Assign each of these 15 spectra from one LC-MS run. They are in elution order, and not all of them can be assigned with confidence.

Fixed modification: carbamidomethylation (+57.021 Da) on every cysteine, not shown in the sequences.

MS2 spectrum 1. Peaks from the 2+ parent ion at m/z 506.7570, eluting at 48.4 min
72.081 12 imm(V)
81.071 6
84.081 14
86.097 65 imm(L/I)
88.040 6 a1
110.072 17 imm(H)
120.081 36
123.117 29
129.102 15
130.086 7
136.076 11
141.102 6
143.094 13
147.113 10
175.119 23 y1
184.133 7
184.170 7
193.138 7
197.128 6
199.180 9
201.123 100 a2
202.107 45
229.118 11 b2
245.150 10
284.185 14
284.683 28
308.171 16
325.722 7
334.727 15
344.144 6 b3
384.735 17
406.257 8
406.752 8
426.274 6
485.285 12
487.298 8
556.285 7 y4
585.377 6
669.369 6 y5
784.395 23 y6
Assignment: DIDIH(+15.99)EVR (55%)
Observed mass: 1011.499 Da

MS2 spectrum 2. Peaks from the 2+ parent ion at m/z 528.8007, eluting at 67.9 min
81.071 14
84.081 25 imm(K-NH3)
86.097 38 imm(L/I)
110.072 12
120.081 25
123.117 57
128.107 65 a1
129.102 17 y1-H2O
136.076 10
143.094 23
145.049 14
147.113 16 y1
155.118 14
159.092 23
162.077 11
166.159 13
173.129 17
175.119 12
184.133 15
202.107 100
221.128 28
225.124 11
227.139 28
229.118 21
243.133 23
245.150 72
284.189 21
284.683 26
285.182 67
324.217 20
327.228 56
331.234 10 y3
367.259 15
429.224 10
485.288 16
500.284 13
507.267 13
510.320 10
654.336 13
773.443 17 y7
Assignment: (+42.01)-LQAEIEALK (35%)
Observed mass: 1055.587 Da

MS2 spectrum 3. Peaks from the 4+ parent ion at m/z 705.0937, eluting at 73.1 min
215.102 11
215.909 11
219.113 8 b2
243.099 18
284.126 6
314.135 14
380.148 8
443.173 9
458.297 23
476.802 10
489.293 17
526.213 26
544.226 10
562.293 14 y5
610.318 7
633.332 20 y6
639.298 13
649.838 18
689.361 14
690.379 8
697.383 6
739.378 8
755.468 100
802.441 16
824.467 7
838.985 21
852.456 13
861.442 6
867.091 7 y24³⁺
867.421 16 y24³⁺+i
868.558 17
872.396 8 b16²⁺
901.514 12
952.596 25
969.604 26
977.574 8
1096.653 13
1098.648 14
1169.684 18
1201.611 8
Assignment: FAAEHTIFASNTSSLQITNIANATTR with a potassium ion in place of a proton (+37.956 Da); the site is not settled (40%)
Observed mass: 2816.346 Da

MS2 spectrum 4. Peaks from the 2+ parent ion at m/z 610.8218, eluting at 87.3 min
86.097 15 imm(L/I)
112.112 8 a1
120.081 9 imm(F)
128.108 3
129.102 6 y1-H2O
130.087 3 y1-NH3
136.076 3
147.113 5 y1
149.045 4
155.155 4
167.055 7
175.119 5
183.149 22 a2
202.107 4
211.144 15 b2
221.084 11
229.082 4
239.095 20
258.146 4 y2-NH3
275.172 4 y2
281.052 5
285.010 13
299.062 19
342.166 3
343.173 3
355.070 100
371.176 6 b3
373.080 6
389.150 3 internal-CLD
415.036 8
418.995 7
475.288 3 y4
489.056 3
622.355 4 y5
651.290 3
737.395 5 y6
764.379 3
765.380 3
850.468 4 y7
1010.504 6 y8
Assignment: (+26.02)-IACLDFSLQK (85%)
Share of listed intensity explained: 34%
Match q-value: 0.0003
Observed mass: 1219.629 Da

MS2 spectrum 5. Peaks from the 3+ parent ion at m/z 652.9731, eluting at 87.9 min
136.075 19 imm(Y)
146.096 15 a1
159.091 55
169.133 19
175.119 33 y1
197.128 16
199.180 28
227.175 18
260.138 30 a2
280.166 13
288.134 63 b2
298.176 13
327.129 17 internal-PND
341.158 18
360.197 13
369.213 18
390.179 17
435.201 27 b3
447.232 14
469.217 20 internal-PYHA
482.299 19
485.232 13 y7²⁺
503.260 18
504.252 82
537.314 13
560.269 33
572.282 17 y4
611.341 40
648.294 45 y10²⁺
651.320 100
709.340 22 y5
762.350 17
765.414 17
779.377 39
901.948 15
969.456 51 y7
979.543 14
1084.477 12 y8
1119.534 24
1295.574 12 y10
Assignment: (+26.02)-FNFLNPNDPYHAYYR (85%)
Share of listed intensity explained: 37%
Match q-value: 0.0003
Observed mass: 1955.897 Da

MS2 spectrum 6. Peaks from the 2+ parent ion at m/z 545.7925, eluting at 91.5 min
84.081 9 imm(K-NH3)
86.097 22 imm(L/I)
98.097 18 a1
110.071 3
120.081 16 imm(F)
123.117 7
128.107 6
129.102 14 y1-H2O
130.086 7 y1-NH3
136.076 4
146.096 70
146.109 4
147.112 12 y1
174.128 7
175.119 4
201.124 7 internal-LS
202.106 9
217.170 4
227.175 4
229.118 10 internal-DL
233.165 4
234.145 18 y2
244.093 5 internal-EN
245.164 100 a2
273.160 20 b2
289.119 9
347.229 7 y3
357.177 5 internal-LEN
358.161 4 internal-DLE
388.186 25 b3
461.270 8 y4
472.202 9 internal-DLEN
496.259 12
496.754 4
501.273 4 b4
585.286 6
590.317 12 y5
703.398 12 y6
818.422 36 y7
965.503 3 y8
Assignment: (+26.02)-VFDLENLSK (80%)
Observed mass: 1089.570 Da

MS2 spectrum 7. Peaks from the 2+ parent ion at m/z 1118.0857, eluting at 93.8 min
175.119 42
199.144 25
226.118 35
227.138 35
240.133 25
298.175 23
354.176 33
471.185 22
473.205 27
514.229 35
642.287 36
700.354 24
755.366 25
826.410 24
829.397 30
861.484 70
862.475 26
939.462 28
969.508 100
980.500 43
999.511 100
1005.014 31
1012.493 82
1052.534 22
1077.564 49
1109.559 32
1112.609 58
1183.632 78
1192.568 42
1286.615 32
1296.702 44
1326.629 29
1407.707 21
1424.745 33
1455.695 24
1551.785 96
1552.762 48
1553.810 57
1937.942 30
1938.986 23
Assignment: unidentified
Observed mass: 2234.157 Da

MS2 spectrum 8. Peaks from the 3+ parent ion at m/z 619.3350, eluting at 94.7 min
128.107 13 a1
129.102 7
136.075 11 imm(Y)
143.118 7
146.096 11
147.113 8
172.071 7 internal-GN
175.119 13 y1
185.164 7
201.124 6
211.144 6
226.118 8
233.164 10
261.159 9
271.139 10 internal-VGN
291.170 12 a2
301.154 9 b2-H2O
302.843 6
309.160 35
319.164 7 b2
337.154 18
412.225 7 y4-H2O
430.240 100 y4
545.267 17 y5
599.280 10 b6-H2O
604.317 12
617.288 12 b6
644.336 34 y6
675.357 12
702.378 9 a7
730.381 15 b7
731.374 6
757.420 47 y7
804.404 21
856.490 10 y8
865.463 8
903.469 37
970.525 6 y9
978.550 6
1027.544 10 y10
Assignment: (+42.01)-LYSGPGIVGNVLVDPSAR (85%)
Share of listed intensity explained: 60%
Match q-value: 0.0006
Observed mass: 1854.983 Da

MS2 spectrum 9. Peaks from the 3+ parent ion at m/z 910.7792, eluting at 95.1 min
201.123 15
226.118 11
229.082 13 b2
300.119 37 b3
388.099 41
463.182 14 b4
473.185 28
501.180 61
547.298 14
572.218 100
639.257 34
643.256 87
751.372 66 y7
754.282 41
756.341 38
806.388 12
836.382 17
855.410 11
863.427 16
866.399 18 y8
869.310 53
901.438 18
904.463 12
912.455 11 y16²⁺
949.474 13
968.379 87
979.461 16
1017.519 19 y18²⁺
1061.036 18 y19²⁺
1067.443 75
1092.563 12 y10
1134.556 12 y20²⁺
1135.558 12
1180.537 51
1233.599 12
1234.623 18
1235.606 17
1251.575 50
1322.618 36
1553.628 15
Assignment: (+42.01)-ADAYFSPIHSQLEHLLDPSSFTGR (40%)
Observed mass: 2729.316 Da

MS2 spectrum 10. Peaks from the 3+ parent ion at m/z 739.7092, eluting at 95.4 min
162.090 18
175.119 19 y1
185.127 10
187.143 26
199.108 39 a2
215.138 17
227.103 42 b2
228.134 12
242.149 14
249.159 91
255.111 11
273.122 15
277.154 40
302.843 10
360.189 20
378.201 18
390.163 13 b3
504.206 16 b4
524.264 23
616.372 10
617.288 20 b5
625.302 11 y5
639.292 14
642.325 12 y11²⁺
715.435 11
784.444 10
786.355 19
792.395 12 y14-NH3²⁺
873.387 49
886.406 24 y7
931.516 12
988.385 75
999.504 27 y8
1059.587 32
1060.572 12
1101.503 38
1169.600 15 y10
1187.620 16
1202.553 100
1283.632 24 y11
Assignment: (+26.02)-EAYNLFAVNGILFNHESPR (90%)
Share of listed intensity explained: 28%
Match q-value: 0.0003
Observed mass: 2216.106 Da

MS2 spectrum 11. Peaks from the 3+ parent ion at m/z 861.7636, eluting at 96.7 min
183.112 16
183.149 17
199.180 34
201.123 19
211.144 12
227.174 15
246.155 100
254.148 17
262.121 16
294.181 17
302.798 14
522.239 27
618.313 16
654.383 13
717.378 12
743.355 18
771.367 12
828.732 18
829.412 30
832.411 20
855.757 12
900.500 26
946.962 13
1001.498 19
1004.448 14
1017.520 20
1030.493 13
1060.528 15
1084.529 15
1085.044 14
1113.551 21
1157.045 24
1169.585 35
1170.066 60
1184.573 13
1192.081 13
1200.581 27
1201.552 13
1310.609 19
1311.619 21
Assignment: none found
Observed mass: 2582.269 Da

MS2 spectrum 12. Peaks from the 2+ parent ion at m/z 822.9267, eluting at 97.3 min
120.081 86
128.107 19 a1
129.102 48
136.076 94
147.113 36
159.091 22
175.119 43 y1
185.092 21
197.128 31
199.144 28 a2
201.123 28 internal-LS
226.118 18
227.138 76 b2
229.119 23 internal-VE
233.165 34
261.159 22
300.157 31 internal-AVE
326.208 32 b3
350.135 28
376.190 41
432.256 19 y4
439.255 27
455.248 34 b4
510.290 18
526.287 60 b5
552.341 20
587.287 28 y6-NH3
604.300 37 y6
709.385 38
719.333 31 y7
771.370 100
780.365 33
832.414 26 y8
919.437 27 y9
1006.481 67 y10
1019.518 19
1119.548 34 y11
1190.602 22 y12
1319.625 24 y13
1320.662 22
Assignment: (+42.01)-LAVEALSSLDGDLSGR (85%)
Share of listed intensity explained: 48%
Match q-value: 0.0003
Observed mass: 1643.839 Da

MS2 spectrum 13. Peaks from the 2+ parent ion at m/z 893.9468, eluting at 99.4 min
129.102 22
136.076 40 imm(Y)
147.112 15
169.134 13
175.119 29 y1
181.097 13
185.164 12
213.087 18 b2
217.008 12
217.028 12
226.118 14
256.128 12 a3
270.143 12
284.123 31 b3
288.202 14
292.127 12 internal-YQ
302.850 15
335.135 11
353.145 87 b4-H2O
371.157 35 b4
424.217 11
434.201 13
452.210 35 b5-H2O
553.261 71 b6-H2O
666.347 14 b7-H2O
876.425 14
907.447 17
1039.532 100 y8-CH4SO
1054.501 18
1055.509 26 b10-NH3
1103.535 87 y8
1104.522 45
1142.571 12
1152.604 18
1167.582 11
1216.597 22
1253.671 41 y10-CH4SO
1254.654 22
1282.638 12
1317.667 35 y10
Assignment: (+26.02)-EGASVTLPYQVFFM(+15.99)R (85%)
Share of listed intensity explained: 64%
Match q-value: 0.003
Observed mass: 1785.879 Da

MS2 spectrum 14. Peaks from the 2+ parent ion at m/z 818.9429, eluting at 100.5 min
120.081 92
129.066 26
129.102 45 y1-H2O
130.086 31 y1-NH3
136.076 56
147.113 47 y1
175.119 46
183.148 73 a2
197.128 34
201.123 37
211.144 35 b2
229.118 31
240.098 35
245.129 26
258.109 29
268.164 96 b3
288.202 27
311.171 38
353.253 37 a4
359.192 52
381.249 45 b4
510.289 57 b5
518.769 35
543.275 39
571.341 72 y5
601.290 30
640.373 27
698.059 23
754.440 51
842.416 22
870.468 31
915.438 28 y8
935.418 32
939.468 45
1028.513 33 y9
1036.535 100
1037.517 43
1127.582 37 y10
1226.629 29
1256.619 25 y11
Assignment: (+26.02)-LAGLEVLNDDPDLVK (90%)
Share of listed intensity explained: 39%
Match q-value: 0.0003
Observed mass: 1635.871 Da

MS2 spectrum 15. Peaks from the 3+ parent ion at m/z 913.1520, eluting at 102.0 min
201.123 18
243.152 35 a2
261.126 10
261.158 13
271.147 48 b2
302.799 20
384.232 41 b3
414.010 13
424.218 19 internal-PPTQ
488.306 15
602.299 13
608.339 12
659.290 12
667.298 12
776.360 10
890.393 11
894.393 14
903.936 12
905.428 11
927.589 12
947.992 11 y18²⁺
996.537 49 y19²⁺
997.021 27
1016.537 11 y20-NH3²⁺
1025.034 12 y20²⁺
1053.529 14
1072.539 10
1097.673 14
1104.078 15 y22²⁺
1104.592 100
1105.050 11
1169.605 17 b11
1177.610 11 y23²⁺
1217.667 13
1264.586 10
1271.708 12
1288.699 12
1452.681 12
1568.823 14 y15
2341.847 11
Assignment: (+26.02)-IMLFTGGPPTQGPGMVVGDELKTPIR (35%)
Observed mass: 2736.434 Da

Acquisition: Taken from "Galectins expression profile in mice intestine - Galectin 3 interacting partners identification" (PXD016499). Sample source (organism): Mus musculus. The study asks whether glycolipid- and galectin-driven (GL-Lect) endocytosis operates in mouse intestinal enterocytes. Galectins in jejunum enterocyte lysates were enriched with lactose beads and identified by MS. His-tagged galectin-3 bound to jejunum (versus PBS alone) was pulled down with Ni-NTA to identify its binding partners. Sample details: strain: C57BL/6; material: jejunum enterocytes. Digested with trypsin. Ion dissociation was performed by HCD.